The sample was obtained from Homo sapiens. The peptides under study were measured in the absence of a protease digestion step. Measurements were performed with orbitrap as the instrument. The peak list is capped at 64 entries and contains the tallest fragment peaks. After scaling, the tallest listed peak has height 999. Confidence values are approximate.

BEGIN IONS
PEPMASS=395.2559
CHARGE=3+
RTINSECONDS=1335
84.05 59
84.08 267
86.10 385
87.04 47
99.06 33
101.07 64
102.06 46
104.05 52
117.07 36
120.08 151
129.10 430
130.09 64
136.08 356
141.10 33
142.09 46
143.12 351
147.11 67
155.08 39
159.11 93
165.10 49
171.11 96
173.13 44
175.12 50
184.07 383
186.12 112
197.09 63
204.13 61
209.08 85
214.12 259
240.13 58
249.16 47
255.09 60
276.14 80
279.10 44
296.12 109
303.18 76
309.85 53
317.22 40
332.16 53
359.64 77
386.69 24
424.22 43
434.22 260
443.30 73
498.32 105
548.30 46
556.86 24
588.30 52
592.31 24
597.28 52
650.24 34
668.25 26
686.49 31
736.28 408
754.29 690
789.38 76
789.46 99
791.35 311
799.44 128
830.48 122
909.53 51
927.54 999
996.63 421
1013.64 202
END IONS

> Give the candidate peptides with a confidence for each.
AVQAQKKILGK (prob. 0.99)

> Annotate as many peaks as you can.
84.05: imm. Q-NH3, 84.08: imm. K-NH3, 86.10: imm. L/I, 101.07: imm. Q, 129.10: y1-H2O, 130.09: y1-NH3, 143.12: a2, 147.11: y1, 159.11: y3(2+), 171.11: b2, 186.12: y2-H2O, 204.13: y2, 317.22: y3, 443.30: y8(2+), 556.86: y10(2+), 686.49: y6, 996.63: y9-NH3, 1013.64: y9

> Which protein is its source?
Tumor necrosis factor alpha-induced protein 8 (TNFAIP8, O95379), residues 22 to 32.

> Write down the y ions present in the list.
y1, y2, y3, y6, y8, y9 and y10.